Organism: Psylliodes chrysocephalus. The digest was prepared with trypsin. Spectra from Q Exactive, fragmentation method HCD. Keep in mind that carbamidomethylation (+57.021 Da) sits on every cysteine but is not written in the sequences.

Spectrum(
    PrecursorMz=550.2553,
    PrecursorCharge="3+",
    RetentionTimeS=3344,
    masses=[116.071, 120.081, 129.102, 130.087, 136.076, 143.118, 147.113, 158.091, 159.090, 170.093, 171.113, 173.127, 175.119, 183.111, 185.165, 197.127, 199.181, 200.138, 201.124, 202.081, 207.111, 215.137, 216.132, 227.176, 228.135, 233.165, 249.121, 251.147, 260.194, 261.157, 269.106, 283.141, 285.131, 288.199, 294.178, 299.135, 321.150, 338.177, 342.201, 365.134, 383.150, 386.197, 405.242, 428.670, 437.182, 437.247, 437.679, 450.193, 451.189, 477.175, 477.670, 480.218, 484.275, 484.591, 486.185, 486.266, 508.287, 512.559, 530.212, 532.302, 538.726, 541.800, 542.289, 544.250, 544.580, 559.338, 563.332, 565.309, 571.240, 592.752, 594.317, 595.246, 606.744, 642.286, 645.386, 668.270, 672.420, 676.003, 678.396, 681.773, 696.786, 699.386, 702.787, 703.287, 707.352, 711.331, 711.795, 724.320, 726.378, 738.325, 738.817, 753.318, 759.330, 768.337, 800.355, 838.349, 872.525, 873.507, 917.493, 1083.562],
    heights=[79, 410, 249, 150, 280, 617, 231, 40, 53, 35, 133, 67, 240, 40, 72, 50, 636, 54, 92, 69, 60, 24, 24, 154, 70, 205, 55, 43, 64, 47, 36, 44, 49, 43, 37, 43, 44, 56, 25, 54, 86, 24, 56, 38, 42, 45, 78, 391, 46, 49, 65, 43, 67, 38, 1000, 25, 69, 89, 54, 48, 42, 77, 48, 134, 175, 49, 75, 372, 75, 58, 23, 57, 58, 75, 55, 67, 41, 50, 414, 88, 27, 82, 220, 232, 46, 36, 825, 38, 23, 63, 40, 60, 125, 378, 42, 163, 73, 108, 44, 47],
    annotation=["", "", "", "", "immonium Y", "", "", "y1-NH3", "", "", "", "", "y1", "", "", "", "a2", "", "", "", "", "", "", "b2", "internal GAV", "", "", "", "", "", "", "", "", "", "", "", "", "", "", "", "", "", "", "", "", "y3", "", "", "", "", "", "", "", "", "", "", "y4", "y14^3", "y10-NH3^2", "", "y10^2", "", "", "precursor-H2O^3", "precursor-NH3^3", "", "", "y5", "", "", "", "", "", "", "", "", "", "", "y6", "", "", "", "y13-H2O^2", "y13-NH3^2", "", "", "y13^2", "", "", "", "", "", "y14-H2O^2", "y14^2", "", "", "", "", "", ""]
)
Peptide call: IISMQMGGDLGAVYR and a calcium ion in place of two protons (+37.947 Da), position not fixed by the fragments
ID confidence: highly likely, 90%
Lower-ranked matches: none in contention
Protein: arginine kinase (PSYICH_LOCUS4145, A0A9P0CNS8)
Organism: Psylliodes chrysocephalus